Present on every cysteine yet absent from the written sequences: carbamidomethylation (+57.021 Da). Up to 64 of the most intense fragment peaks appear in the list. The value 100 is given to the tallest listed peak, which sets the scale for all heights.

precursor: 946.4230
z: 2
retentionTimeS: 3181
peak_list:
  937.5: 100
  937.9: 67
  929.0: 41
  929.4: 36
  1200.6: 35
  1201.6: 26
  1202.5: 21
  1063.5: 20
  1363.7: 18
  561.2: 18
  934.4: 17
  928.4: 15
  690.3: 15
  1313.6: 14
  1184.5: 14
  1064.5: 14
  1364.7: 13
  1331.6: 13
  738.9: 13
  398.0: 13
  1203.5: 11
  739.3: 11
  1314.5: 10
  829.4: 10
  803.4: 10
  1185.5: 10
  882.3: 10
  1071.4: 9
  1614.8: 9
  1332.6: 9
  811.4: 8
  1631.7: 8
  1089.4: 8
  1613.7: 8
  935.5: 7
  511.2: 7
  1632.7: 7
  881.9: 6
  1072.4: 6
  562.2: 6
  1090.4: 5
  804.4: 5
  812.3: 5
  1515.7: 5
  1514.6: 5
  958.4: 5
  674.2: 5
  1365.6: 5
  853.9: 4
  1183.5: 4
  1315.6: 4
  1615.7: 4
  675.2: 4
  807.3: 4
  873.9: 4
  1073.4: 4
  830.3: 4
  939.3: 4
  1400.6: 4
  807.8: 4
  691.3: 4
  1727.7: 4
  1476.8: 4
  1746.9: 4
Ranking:
- EGNDLYHEMIESNVNK [0.99]
PTMs: none
Chemical formula: C79H122N22O30S
Monoisotopic mass: 1890.8418 Da
Precursor mass error: -5.5 ppm
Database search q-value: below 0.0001
Fragment assignments:
398.0	b4-18
511.2	b5-18
561.2	y5
562.2	y5 isotope
674.2	b6-18
690.3	y6
691.3	y6 isotope
738.9	y12^2+
803.4	y7
804.4	y7 isotope
811.4	b7-18
829.4	b7
830.3	b7 isotope
882.3	y15^2+
934.4	y8
935.5	y8 isotope
937.5	precursor-18^2+
958.4	b8
1063.5	y9
1064.5	y9 isotope
1071.4	b9-18
1089.4	b9
1090.4	b9 isotope
1183.5	y10-17
1184.5	b10-18
1200.6	y10
1201.6	y10 isotope
1202.5	b10
1203.5	b10 isotope
1313.6	b11-18
1331.6	b11
1332.6	b11 isotope
1363.7	y11
1364.7	y11 isotope
1400.6	b12-18
1476.8	y12
1514.6	b13-18
1515.7	b13-17
1613.7	b14-18
1614.8	b14-17
1615.7	b14-17 isotope
1631.7	b14
1632.7	b14 isotope
1727.7	b15-18

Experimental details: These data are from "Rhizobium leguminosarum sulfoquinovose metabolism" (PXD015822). The sample was taken from Rhizobium cf. leguminosarum. Conditions of this sample: material: whole cell lysate; treatment: sulfoquinovose. The digestion used trypsin. Instrument used: LTQ Orbitrap Elite. Fragmentation used: CID. MS2 resolution: low (0.5 m/z tolerance).